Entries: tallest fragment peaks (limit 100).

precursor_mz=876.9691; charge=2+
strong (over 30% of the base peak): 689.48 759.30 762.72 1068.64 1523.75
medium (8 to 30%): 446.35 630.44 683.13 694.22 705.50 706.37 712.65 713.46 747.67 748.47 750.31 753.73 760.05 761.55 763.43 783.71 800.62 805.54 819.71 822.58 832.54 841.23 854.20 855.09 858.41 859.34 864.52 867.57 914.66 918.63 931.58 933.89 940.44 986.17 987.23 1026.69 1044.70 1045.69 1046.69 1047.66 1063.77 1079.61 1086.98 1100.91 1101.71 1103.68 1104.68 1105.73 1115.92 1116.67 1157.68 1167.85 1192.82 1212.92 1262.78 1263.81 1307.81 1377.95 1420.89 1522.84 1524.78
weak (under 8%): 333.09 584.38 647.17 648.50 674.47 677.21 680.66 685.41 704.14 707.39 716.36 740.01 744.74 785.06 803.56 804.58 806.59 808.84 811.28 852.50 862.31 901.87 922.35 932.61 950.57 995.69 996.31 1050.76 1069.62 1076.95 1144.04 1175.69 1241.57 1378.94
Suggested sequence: DIFPLVHQELDIWK (99%)
Precursor mass error: -0.6 ppm
Share of listed intensity explained: 36%
Cleavages seen: 11 of 13
Protein match: Tetraprenyl-beta-curcumene synthase (ytpB, O34707)
Position in protein: 17-30
Measured neutral mass: 1751.924 Da
Stretches of unproven order: P4-L5, W13-K14
Marked peaks: {"y3": 446.35, "y9^2": 584.38, "y5": 674.47, "b6": 685.41, "y11^2": 689.48, "y12^2": 762.72, "y6": 803.56, "y13^2": 819.71, "b7": 822.58, "y7": 931.58, "b8": 950.57, "y8-H2O": 1050.76, "y8": 1068.64, "y8+i": 1069.62, "b9": 1079.61, "y9": 1167.85, "b10-NH3": 1175.69, "b10": 1192.82, "y10-H2O": 1262.78, "y10-NH3": 1263.81, "b11": 1307.81, "y11": 1377.95, "y11+i": 1378.94, "b12": 1420.89}

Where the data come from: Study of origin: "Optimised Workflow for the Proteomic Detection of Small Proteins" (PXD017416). The specimen is from Bacillus subtilis subsp. subtilis str. 168. Recorded for this sample: strain: 168 trp+; material: cells; extract: trypsin digest; method: LTQ Orbitrap Elite, CID. The digest was prepared with trypsin. The fragments were produced by CID. The fragment scans are low resolution (about ±0.5 m/z).